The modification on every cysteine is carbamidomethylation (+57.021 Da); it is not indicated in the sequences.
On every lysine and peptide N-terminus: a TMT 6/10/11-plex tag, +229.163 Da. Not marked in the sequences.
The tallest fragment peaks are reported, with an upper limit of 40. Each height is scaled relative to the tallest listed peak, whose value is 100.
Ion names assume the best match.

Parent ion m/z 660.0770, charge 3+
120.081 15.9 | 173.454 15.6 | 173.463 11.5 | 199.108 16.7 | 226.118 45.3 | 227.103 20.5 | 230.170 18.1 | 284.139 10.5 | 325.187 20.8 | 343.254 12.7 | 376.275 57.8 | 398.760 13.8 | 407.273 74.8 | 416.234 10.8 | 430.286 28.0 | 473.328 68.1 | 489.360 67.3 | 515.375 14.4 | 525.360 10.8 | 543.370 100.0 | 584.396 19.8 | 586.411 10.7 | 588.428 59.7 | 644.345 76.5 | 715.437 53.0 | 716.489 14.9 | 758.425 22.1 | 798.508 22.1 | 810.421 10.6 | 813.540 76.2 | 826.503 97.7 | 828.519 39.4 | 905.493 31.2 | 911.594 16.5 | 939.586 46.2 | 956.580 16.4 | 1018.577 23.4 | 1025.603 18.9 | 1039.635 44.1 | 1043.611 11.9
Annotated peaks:
- 199.108: internal PE-CO
- 226.118: internal PQ
- 227.103: internal PE
- 230.170: tag ion
- 284.139: internal PW
- 325.187: internal PQV
- 343.254: b1
- 376.275: y1
- 398.760: y5-NH3++
- 407.273: y5++
- 430.286: b2
- 489.360: y2
- 515.375: a3
- 525.360: b3-H2O
- 543.370: b3
- 588.428: y3
- 716.489: y4
- 798.508: a5
- 813.540: y5
- 826.503: b5
- 911.594: a6
- 939.586: b6
- 1039.635: y7
Peptide: ISIPWIPEPQVIK, 0.99
Formula: C90[13C]8H158N18[15N]2O22
Theoretical neutral mass: 1977.2069 Da
Precursor error: +1.2 ppm
Share of listed intensity explained: 66%
Backbone bonds with an ion: 10 of 12
Protein: Cilia- and flagella-associated protein 47 (CFAP47, Q6ZTR5)
Taxon: Homo sapiens
Precursor neutral mass: 1977.209 Da

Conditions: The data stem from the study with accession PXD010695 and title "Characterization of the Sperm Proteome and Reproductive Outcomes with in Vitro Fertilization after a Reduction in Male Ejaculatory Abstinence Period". The sample under study is from Homo sapiens. Experimental condition: material: sperm from semen; clinical group: normal. The proteins were cleaved with trypsin. Acquisition details: instrument Orbitrap Fusion, fragmentation HCD.